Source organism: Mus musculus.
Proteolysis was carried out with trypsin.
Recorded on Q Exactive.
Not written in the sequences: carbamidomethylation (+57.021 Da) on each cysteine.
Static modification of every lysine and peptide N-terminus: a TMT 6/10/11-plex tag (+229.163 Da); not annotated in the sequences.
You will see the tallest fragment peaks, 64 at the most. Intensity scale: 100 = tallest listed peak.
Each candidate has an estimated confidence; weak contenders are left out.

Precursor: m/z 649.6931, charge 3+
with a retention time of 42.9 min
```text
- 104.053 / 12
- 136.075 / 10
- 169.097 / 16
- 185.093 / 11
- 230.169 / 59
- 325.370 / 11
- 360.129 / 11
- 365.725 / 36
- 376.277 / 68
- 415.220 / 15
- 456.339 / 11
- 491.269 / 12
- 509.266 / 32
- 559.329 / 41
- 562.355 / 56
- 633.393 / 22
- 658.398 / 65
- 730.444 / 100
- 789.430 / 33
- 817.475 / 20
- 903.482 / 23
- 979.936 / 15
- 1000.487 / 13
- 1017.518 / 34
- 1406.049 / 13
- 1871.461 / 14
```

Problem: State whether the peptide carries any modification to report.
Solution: No, nothing to report.

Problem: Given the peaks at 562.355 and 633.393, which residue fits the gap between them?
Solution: The step is 71.038; alanine (A) has residue mass 71.037 and matches it.

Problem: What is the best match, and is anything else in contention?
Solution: TEVVMNNLSPAWK
Confidence: 99%

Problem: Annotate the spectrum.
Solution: 104.053 is immonium M | 169.097 is int. PA | 185.093 is int. SP | 230.169 is tag ion | 365.725 is y4++ | 376.277 is y1 | 559.329 is b3 | 562.355 is y2 | 633.393 is y3 | 658.398 is b4 | 730.444 is y4 | 789.430 is b5 | 817.475 is y5 | 903.482 is b6 | 1000.487 is b7-NH3 | 1017.518 is b7

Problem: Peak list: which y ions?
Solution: y1, y2, y3, y4 and y5.

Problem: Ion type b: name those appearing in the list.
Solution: b3, b4, b5, b6 and b7.

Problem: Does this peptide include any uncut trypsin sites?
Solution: Missed sites: 0.

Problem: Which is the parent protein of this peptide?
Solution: Copine-4 (Cpne4, Q8BLR2), residues 196 to 208.